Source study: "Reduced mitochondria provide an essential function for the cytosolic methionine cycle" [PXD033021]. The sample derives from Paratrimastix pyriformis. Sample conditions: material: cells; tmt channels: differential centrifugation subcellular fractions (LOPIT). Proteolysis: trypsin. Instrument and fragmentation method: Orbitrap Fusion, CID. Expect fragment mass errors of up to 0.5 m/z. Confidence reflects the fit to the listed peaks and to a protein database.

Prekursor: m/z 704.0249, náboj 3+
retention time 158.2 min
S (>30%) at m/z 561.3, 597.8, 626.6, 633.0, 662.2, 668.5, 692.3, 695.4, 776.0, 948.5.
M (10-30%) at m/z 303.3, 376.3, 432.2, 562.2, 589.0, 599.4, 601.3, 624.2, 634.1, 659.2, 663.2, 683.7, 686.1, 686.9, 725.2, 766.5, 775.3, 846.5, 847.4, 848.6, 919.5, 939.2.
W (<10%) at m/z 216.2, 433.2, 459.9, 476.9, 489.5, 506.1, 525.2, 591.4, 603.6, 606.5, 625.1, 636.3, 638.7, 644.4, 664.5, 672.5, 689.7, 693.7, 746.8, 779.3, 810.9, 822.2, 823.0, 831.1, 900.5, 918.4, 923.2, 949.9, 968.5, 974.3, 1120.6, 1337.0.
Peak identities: {"216.2": "b_2", "303.3": "y_2", "432.2": "y_3", "433.2": "y_3 M+1", "525.2": "b_5", "561.3": "y_4", "562.2": "y_4 M+1", "624.2": "b_6", "633.0": "b_12^2", "644.4": "y_5-H2O", "659.2": "b_13-H2O^2", "662.2": "y_5", "663.2": "y_5 M+1", "668.5": "b_13^2", "725.2": "b_14^2", "766.5": "b_15-H2O^2", "775.3": "y_6", "831.1": "b_16-H2O^2", "846.5": "y_7", "900.5": "y_8-NH3", "918.4": "b_9-H2O", "968.5": "b_18^2"}
Matches:
#1 NTPPDVLQAAWAALTEEQR, high
PTMs: none; Monoisotopic mass: 2109.0491 Da; Precursor error: +1.8 ppm; Bonds covered: 10 of 18; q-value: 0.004; Organism: Paratrimastix pyriformis